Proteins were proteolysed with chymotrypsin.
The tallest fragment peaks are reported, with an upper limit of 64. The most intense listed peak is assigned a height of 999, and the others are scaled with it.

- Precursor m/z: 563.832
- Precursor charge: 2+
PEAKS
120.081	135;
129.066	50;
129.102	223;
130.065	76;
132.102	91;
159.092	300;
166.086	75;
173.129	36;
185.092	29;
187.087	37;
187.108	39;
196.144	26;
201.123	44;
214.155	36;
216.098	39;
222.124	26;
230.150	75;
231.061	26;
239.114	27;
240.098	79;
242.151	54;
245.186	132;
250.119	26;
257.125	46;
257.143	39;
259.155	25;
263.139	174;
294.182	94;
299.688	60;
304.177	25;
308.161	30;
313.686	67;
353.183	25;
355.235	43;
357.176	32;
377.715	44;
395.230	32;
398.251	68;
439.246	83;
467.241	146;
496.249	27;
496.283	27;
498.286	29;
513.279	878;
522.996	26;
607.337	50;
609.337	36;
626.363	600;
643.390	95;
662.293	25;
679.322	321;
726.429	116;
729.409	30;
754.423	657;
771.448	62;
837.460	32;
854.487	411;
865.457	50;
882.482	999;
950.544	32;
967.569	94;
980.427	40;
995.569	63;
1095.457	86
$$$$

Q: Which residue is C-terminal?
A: Leucine or isoleucine, symbol L/I.

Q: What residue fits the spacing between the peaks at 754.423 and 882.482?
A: Here the gap is 128.059, a match for glutamine (Q) with its residue mass of 128.059.

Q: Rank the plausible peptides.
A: {"RLQDLQQLL": "high, 99%"}

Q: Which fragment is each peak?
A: b7+ at 882.482 | b4+ at 513.279 | b6+ at 754.423 | b5+ at 626.363 | a7+ at 854.487 | y2+ at 245.186 | a6+ at 726.429 | a8+ at 967.569 | y1+ at 132.102 | b3+ at 398.251 | b5++ at 313.686 | b8+ at 995.569 | internal-LQ at 242.151 | b7-NH3+ at 865.457 | internal-QQ at 257.125 | b6++ at 377.715 | y3-H2O+ at 355.235 | b4++ at 257.143 | b5-NH3+ at 609.337 | internal-LQ-CO at 214.155 | internal-LQD at 357.176 | y6+ at 729.409 | b8++ at 498.286 | b4-NH3+ at 496.249

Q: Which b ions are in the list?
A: b3, b4, b5, b6, b7 and b8.

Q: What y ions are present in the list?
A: y1, y2 and y6.